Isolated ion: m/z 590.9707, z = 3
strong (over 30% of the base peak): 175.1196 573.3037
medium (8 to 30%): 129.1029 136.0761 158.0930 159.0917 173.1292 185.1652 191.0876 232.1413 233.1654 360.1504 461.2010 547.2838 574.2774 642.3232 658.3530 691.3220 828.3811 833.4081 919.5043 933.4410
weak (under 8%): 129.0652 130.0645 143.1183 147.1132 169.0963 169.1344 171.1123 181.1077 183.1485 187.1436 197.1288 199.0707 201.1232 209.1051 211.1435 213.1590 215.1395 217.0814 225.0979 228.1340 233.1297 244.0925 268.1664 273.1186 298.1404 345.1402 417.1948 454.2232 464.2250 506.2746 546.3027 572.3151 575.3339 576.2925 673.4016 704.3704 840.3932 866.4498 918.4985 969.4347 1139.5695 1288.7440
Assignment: GADTPVAVVQEGTTAAQR - good, 90%
PTMs: none
Mass error: -0.3 ppm
Share of listed intensity explained: 24%
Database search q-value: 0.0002
Source protein: uroporphyrinogen-III C-methyltransferase (sumT, A0ABY3ZCP1)
Observed mass: 1769.890 Da
Order not fixed by the main ion series: G1-A2, P5-Q10, G12-T13, T14-Q17
Peak assignments: [(175.1196, "y1+ +R"), (546.3027, "y5+"), (704.3704, "y7+ +GT"), (833.4081, "y8+ +E"), (129.0652, "b2+ +GA"), (244.0925, "b3+ +D"), (345.1402, "b4+ +T"), (158.0930, "y1-NH3+"), (268.1664, "internal PVA")]

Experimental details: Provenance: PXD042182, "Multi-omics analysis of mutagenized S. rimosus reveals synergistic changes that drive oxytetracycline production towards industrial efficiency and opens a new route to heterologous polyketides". Species sampled: Streptomyces rimosus subsp. rimosus. Sample details: material: cells. Digestion was done with trypsin. The experiment used Q Exactive HF as its mass spectrometer. Peaks come from MaxQuant's processed lists, in which most multiply charged fragments are given as 1+.